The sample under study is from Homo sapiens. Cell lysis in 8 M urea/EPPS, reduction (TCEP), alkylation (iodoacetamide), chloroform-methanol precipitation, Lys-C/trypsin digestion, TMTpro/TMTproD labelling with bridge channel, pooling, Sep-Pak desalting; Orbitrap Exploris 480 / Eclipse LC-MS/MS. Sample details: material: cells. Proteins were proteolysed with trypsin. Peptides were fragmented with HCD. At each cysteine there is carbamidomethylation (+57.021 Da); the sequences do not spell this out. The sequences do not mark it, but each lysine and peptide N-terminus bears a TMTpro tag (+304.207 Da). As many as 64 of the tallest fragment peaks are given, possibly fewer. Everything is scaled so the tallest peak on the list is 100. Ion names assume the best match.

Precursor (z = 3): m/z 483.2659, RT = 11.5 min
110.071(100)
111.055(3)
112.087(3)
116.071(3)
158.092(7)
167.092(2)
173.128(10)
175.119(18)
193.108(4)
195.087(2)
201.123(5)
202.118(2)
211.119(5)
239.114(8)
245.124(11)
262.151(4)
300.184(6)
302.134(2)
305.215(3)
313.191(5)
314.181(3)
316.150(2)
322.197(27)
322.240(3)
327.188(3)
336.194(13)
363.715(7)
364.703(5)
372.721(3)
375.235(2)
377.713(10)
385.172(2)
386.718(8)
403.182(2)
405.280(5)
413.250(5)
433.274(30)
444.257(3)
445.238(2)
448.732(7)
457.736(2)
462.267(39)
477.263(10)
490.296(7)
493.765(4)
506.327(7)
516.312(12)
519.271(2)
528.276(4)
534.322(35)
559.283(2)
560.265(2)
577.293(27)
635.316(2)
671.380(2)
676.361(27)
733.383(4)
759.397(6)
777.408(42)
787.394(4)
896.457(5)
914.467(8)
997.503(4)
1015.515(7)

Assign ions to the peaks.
{"110.071": "H immonium", "112.087": "R-NH3 immonium", "158.092": "y1-NH3", "173.128": "TV-CO internal", "175.119": "y1", "201.123": "TV internal", "211.119": "TH-CO internal", "239.114": "TH internal", "245.124": "y2-NH3", "262.151": "y2", "302.134": "VDS internal", "305.215": "intact tag", "316.150": "TVD internal", "327.188": "b3-H2O^2", "336.194": "b3^2", "375.235": "y3", "377.713": "b4-H2O^2", "386.718": "b4^2", "403.182": "TVDS internal", "405.280": "a1", "433.274": "b1", "444.257": "y4-H2O", "445.238": "y4-NH3", "448.732": "y8-H2O^2", "457.736": "y8^2", "462.267": "y4", "477.263": "precursor-H2O^3", "493.765": "b6^2", "506.327": "a2", "516.312": "b2-H2O", "528.276": "b7-H2O^2", "534.322": "b2", "559.283": "y5-H2O", "560.265": "y5-NH3", "577.293": "y5", "671.380": "b3", "676.361": "y6", "759.397": "y7-H2O", "777.408": "y7", "896.457": "y8-H2O", "914.467": "y8", "997.503": "y9-H2O", "1015.515": "y9"}

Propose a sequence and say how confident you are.
QTHTVDSLSR (confidence 99%)

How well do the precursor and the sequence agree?
+0.5 ppm, based on a calculated m/z of 483.2657.

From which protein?
E3 ubiquitin-protein ligase UHRF1 (UHRF1, Q96T88), residues 12 to 21.

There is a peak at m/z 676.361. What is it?
At m/z 676.361 the ion is y6, which denotes the last 6 residues (VDSLSR), charge 1+.

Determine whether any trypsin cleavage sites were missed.
No, none.